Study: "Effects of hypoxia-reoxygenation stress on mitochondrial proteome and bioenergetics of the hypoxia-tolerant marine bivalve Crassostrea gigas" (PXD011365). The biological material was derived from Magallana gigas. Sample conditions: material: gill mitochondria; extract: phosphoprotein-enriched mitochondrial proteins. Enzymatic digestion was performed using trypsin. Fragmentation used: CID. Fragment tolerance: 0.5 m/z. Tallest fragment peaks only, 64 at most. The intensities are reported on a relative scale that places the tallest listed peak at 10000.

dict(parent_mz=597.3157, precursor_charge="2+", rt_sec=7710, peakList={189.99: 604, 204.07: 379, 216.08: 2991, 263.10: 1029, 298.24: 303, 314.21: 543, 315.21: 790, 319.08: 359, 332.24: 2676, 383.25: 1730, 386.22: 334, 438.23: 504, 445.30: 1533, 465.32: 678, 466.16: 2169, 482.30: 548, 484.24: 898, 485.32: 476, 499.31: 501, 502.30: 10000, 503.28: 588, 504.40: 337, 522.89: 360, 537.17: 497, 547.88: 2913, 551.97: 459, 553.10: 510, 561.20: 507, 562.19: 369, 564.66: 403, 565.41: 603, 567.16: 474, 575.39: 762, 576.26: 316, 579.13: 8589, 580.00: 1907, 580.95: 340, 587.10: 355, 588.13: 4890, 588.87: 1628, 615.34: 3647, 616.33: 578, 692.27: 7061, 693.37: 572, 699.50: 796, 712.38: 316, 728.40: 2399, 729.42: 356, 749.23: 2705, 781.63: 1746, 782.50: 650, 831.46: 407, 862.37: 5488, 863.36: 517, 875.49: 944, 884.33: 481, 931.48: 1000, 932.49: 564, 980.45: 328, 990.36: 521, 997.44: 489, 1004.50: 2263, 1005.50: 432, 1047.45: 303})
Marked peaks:
y2 +GK 204.07
y3 +Q 332.24
y4 +I 445.30
y5 +G 502.30
y6 +I 615.34
y7 +L 728.40
y8 +F 875.49
y9 +E 1004.50
b1 +[Acetyl]-M[Oxidation] 189.99
b2 +E 319.08
b3 +F 466.16
b4 +L 579.13
b5 +I 692.27
b6 +G 749.23
b7 +I 862.37
b8 +Q 990.36
b9 +G 1047.45
y3-H2O 314.21
y3-NH3 315.21
y5-H2O 484.24
b4-H2O 561.20
precursor-H2O++ 588.13
y5 M+1 503.28
b4 M+1 580.00
y6 M+1 616.33
b5 M+1 693.37
y7 M+1 729.42
b7 M+1 863.36
y9 M+1 1005.50
Peptide: [Acetyl]-M[Oxidation]EFLIGIQGK, secure
Elemental formula: C54H88N12O16S | Mass error: +0.5 ppm | Matched intensity: 71% | Bond coverage: 9 of 9 | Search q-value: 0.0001 | Observed mass: 1192.617 Da